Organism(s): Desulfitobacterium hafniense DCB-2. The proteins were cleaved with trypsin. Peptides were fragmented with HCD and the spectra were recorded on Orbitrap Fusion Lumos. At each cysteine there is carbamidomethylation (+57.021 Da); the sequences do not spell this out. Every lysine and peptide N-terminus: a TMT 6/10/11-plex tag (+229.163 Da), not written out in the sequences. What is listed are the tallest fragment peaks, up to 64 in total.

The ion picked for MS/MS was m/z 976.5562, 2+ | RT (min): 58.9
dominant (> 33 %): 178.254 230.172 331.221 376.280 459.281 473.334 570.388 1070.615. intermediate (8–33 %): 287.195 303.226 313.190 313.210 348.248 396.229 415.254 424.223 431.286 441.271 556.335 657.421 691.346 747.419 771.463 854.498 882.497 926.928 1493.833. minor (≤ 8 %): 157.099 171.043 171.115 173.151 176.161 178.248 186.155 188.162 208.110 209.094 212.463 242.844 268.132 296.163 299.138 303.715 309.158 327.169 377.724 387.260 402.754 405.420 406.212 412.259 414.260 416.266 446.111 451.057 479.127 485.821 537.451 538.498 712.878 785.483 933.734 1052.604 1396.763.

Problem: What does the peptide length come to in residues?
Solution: Length: 14 residues.

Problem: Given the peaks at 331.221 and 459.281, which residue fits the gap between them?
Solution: Gap 128.060: glutamine (Q), residue mass 128.059.

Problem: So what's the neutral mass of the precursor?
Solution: Neutral mass: 1951.098 Da; formula: (m/z − 1.00728) × 2.

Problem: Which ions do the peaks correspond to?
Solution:
376.280  y1 +K
473.334  y2 +P
570.388  y3 +P
657.421  y4 +S
785.483  y5 +Q
1070.615  y8 +PST
1493.833  y12
747.419  y12++
331.221  b1 +T
459.281  b2 +Q
556.335  b3 +P
882.497  b6 +PTQ
1052.604  y8-H2O
441.271  b2-H2O
303.226  a1
431.286  a2
854.498  a6
296.163  int PPT
309.158  int PTQ-H2O
327.169  int PTQ
424.223  int QPPT
230.172  cleaved tag

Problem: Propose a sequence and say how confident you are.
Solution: TQPPTQPSTQSPPK (firm)

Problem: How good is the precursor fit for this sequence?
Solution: The calculated m/z comes out at 976.5463, for an error of +10.1 ppm.